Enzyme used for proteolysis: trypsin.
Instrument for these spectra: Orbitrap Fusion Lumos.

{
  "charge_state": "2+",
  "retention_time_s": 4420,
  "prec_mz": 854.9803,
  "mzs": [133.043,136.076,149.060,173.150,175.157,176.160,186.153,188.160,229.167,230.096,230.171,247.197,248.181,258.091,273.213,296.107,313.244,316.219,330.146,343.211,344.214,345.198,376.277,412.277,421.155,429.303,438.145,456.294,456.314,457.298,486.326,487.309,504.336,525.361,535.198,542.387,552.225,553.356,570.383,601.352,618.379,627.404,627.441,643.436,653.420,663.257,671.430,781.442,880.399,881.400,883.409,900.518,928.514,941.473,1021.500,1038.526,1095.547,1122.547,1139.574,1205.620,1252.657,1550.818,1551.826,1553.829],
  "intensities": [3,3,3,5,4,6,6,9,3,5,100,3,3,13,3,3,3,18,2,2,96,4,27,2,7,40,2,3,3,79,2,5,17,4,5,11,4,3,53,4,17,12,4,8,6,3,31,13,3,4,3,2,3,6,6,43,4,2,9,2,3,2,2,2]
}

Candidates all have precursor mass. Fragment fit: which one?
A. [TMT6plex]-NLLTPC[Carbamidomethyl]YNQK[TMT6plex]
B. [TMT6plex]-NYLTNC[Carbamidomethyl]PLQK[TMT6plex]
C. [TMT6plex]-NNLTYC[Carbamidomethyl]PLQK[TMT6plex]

[TMT6plex]-NLLTPC[Carbamidomethyl]YNQK[TMT6plex], labeled A.

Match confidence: firm
Labelled peaks:
- 376.277: y1
- 504.336: y2
- 618.379: y3
- 781.442: y4
- 941.473: y5
- 1038.526: y6
- 1139.574: y7
- 1252.657: y8
- 344.214: b1
- 457.298: b2
- 570.383: b3
- 671.430: b4
- 928.514: b6
- 1205.620: b8
- 486.326: y2-H2O
- 487.309: y2-NH3
- 601.352: y3-NH3
- 1021.500: y6-NH3
- 1122.547: y7-NH3
- 553.356: b3-NH3
- 653.420: b4-H2O
- 316.219: a1
- 429.303: a2
- 542.387: a3
- 643.436: a4
- 900.518: a6
- 230.096: int(PC[Carbamidomethyl]-CO)
- 258.091: int(PC[Carbamidomethyl])
- 421.155: int(PC[Carbamidomethyl]Y)
- 438.145: int(C[Carbamidomethyl]YN)
- 535.198: int(PC[Carbamidomethyl]YN)
- 663.257: int(PC[Carbamidomethyl]YNQ)
- 133.043: imm C(cam)
- 136.076: imm Y
- 230.171: cleaved tag